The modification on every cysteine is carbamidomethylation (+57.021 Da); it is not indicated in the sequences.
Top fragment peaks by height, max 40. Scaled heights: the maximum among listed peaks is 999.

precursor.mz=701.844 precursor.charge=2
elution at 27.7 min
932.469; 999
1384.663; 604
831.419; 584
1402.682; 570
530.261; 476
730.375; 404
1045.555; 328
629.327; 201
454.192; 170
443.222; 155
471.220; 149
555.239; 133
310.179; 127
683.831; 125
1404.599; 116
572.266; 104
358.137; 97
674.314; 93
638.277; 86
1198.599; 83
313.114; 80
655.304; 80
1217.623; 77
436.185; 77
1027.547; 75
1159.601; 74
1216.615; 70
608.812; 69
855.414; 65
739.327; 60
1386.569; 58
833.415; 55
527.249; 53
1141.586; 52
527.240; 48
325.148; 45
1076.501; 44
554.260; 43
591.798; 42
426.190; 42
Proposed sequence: GEGNLTTTVGYYK
Chance of being right: 99%
Modified residues: none
Formula: C62H95N15O22
Theoretical neutral mass: 1401.6776 Da
Cleavages seen: 9 of 12
Protein match: TonB-dependent receptor (CCNA_03248, A0A0H3CB68)
Residues: 432-444
Taxon: Caulobacter vibrioides
Measured neutral mass: 1401.673 Da
Residues the ladder does not order: G1-E2, G10-Y11, Y12-K13
Peak annotations: y(2) (310.18) | b(4) (358.14) | a(5) (443.22) | b(5)-NH3 (454.19) | b(5) (471.22) | y(4) (530.26) | b(6)-H2O (554.26) | b(6)-NH3 (555.24) | b(6) (572.27) | y(11)++ (608.81) | y(5) (629.33) | b(7)-H2O (655.30) | y(6) (730.38) | y(7) (831.42) | b(9)-H2O (855.41) | y(8) (932.47) | y(9)-H2O (1027.55) | y(9) (1045.56) | b(11)-NH3 (1076.50) | y(10)-H2O (1141.59) | y(10) (1159.60) | y(11)-H2O (1198.60) | y(11) (1216.62) | y(11) isotope (1217.62) | p (1402.68)

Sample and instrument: The sample was prepared from Caulobacter vibrioides NA1000. Sample conditions: strain: NA1000; medium: PYE. The protease here was trypsin. Which instrument? timsTOF Pro.